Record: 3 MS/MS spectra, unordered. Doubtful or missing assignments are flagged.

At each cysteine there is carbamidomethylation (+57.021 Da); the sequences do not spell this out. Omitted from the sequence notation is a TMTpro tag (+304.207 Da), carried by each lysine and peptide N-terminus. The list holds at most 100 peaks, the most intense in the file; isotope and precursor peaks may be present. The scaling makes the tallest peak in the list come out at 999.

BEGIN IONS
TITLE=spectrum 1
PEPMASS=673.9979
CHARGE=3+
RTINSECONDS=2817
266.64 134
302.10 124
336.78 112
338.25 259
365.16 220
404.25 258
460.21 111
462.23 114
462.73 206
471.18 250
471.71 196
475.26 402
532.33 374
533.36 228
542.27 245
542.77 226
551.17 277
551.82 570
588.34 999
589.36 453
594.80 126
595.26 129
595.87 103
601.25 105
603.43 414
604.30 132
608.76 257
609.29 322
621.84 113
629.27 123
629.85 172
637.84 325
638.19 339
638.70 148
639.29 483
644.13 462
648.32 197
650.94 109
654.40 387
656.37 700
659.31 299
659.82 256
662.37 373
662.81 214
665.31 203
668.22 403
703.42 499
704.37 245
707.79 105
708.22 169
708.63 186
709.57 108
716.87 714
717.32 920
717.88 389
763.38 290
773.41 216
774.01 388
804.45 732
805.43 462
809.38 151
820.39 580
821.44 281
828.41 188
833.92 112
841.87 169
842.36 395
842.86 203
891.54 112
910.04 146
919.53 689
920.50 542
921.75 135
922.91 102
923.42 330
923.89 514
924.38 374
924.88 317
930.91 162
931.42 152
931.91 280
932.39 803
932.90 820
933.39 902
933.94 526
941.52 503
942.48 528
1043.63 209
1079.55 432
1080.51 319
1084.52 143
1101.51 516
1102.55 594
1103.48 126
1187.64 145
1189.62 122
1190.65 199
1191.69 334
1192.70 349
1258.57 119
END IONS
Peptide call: VQACGVCHTDLHYR - 99%
Identified fragments: 338.25 = y2; 404.25 = b1; 471.18 = y7++; 475.26 = y3; 532.33 = b2; 588.34 = y4; 589.36 = y4 iso1; 603.43 = b3; 604.30 = b3 iso1; 609.29 = b8++; 629.27 = y10++; 659.31 = b9++; 668.22 = parent-H2O+++; 703.42 = y5; 704.37 = y5 iso1; 717.32 = b10++; 763.38 = b4; 773.41 = b11++; 804.45 = y6; 805.43 = y6 iso1; 820.39 = b5; 821.44 = b5 iso1; 842.36 = b12++; 891.54 = a6; 919.53 = b6; 923.89 = b13++; 941.52 = y7; 1079.55 = b7; 1080.51 = b7 iso1; 1084.52 = y8-NH3; 1101.51 = y8

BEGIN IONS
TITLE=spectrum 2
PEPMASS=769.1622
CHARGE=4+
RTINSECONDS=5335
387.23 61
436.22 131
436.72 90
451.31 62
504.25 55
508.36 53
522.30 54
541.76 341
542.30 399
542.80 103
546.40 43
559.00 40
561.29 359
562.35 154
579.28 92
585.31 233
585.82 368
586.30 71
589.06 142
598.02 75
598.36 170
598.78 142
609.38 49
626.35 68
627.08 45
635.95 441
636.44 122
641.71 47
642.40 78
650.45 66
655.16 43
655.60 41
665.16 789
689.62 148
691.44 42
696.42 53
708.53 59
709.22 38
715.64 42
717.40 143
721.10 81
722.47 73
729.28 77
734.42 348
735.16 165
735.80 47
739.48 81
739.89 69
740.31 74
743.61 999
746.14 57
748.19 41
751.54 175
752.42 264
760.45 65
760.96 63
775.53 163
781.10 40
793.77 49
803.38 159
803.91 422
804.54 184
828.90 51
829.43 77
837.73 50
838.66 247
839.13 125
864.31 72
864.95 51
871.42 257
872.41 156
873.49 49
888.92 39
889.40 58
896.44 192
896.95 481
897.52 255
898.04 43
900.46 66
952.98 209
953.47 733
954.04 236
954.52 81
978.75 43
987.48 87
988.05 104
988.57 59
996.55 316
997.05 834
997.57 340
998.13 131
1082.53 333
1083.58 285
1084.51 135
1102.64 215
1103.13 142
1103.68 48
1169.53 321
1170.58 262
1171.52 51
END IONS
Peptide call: IVGDVHPGVAEVAGWISPNPGGVGPMTR - 90%
Identified fragments: 436.22 = y9++; 504.25 = y4; 541.76 = y11++; 546.40 = a3; 561.29 = y5; 562.35 = y5 iso1; 585.31 = y12++; 717.40 = y7; 735.16 = y14++; 739.48 = b12++; 803.91 = b14++; 871.42 = y9; 872.41 = y9 iso1; 896.95 = b15++; 897.52 = a6; 953.47 = b16++; 987.48 = b17-H2O++; 996.55 = b17++; 1082.53 = y11; 1083.58 = y11 iso1; 1169.53 = y12; 1170.58 = y12 iso1

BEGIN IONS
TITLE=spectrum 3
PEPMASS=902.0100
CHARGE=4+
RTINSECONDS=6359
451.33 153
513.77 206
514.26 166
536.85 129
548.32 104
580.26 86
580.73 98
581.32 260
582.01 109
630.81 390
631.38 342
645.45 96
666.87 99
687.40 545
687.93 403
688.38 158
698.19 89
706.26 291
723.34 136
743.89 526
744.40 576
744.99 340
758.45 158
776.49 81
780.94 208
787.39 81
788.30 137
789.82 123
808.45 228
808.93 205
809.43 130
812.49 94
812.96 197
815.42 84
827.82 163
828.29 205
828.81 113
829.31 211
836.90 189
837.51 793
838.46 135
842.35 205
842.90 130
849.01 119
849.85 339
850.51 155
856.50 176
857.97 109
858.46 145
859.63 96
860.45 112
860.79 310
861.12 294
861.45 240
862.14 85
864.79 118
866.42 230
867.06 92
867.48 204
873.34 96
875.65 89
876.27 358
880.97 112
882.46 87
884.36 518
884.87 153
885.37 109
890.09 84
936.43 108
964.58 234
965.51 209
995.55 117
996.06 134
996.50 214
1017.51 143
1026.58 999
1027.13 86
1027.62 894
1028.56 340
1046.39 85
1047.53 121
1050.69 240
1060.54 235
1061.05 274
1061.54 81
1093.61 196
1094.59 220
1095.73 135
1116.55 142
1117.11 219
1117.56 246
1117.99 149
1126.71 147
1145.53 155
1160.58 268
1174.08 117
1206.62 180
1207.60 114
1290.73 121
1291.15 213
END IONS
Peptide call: AAITDNTVAVLIEPIQGEAGVLVPPPGYLAGVR - 60%
Identified fragments: 758.45 = b5-H2O; 776.49 = b5; 995.55 = y20++; 1026.58 = y10; 1116.55 = y22++

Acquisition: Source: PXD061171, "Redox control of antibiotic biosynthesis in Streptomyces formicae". The sample was taken from Streptomyces formicae. Recorded for this sample: material: whole-cell biomass; medium: SFM agar; time: 5 days growth. Proteolysis was carried out with trypsin. Instrument and fragmentation method: Orbitrap Eclipse, CID. Fragment tolerance: 0.5 m/z.